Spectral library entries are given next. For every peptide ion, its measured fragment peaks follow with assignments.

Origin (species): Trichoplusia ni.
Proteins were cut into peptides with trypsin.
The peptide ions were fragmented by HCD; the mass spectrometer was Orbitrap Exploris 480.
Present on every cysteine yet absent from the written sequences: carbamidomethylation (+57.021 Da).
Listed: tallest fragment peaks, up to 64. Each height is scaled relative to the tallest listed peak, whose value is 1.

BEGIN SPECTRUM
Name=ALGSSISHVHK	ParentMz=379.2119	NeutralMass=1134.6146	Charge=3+
|| M/Z || I(rel) || annotation ||
|| 129.102 || 0.18 || y(1)-H2O ||
|| 130.086 || 0.10 || y(1)-NH3 ||
|| 139.056 || 0.04 ||  ||
|| 145.061 || 0.08 || internal-GS ||
|| 147.113 || 0.13 || y(1) ||
|| 157.134 || 1.00 || a(2) ||
|| 173.129 || 0.13 ||  ||
|| 185.128 || 0.17 || b(2) ||
|| 194.369 || 0.03 ||  ||
|| 214.082 || 0.15 ||  ||
|| 223.389 || 0.03 ||  ||
|| 225.098 || 0.04 || internal-SH ||
|| 230.149 || 0.04 ||  ||
|| 237.135 || 0.07 || internal-HV ||
|| 251.103 || 0.05 ||  ||
|| 266.162 || 0.13 || y(2)-H2O ||
|| 270.174 || 0.06 ||  ||
|| 284.172 || 0.17 || y(2) ||
|| 294.149 || 0.05 ||  ||
|| 324.167 || 0.05 || internal-SHV ||
|| 383.241 || 0.07 || y(3) ||
|| 404.226 || 0.05 || y(7)(2+) ||
|| 423.248 || 0.03 ||  ||
|| 437.250 || 0.04 || internal-ISHV ||
|| 438.737 || 0.07 || y(8)-H2O(2+) ||
|| 440.272 || 0.08 ||  ||
|| 457.291 || 0.04 ||  ||
|| 458.244 || 0.04 ||  ||
|| 461.227 || 0.04 || internal-SHVH ||
|| 467.246 || 0.07 || y(9)-H2O(2+) ||
|| 467.750 || 0.09 ||  ||
|| 476.253 || 0.22 || y(9)(2+) ||
|| 485.283 || 0.13 ||  ||
|| 508.239 || 0.11 ||  ||
|| 539.338 || 0.07 ||  ||
|| 570.373 || 0.06 ||  ||
|| 572.239 || 0.11 ||  ||
|| 580.997 || 0.04 ||  ||
|| 589.320 || 0.08 || y(5)-H2O ||
|| 598.367 || 0.11 ||  ||
|| 607.331 || 0.28 || y(5) ||
|| 668.336 || 0.05 ||  ||
|| 720.419 || 0.07 || y(6) ||
|| 804.584 || 0.04 ||  ||
|| 807.449 || 0.09 || y(7) ||
|| 823.405 || 0.05 ||  ||
|| 1172.191 || 0.04 ||  ||
END SPECTRUM
Confidence: very high, 99%

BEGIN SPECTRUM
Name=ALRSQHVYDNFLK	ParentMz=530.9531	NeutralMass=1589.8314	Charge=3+
|| M/Z || I(rel) || annotation ||
|| 120.081 || 0.47 || F immonium ||
|| 120.086 || 0.04 ||  ||
|| 129.102 || 0.28 || y(1)-H2O ||
|| 130.086 || 0.37 || y(1)-NH3 ||
|| 133.043 || 0.05 ||  ||
|| 136.076 || 0.10 || Y immonium ||
|| 147.113 || 0.33 || y(1) ||
|| 157.134 || 0.04 || a(2) ||
|| 185.128 || 0.04 || b(2) ||
|| 209.141 || 0.03 ||  ||
|| 216.113 || 0.03 ||  ||
|| 230.077 || 0.05 || internal-DN ||
|| 234.123 || 0.03 ||  ||
|| 235.145 || 0.06 ||  ||
|| 260.197 || 0.13 || y(2) ||
|| 324.683 || 0.10 ||  ||
|| 333.196 || 1.00 ||  ||
|| 338.189 || 0.03 || b(6)-H2O(2+) ||
|| 347.193 || 0.59 || b(6)(2+) ||
|| 347.219 || 0.04 ||  ||
|| 377.147 || 0.08 || internal-DNF ||
|| 382.730 || 0.14 ||  ||
|| 393.140 || 0.14 || internal-YDN ||
|| 396.727 || 0.33 || b(7)(2+) ||
|| 407.265 || 0.05 || y(3) ||
|| 420.227 || 0.04 ||  ||
|| 422.204 || 0.03 ||  ||
|| 425.239 || 0.04 ||  ||
|| 438.248 || 0.06 ||  ||
|| 447.253 || 0.06 ||  ||
|| 464.264 || 0.04 ||  ||
|| 478.258 || 0.09 || b(8)(2+) ||
|| 495.188 || 0.03 ||  ||
|| 512.214 || 0.06 ||  ||
|| 521.310 || 0.11 || y(4) ||
|| 528.326 || 0.07 || a(5) ||
|| 535.772 || 0.45 || b(9)(2+) ||
|| 540.209 || 0.09 || internal-YDNF ||
|| 556.320 || 0.32 || b(5) ||
|| 570.283 || 0.03 ||  ||
|| 570.786 || 0.05 ||  ||
|| 578.796 || 0.16 ||  ||
|| 584.280 || 0.07 || b(10)-NH3(2+) ||
|| 592.794 || 0.78 || b(10)(2+) ||
|| 593.351 || 0.04 ||  ||
|| 594.258 || 0.03 ||  ||
|| 606.293 || 0.06 ||  ||
|| 607.949 || 0.03 ||  ||
|| 636.336 || 0.08 || y(5) ||
|| 643.820 || 0.10 ||  ||
|| 652.333 || 0.13 ||  ||
|| 655.393 || 0.06 ||  ||
|| 657.816 || 0.04 || b(11)-NH3(2+) ||
|| 665.388 || 0.09 || a(6) ||
|| 666.328 || 0.26 || b(11)(2+) ||
|| 676.353 || 0.04 || b(6)-NH3 ||
|| 693.379 || 0.48 || b(6) ||
|| 764.454 || 0.04 || a(7) ||
|| 792.451 || 0.15 || b(7) ||
|| 799.399 || 0.35 || y(6) ||
|| 833.850 || 0.03 ||  ||
|| 898.469 || 0.16 || y(7) ||
|| 1070.537 || 0.03 || b(9) ||
|| 1184.585 || 0.09 || b(10) ||
END SPECTRUM
Confidence: very high, 99%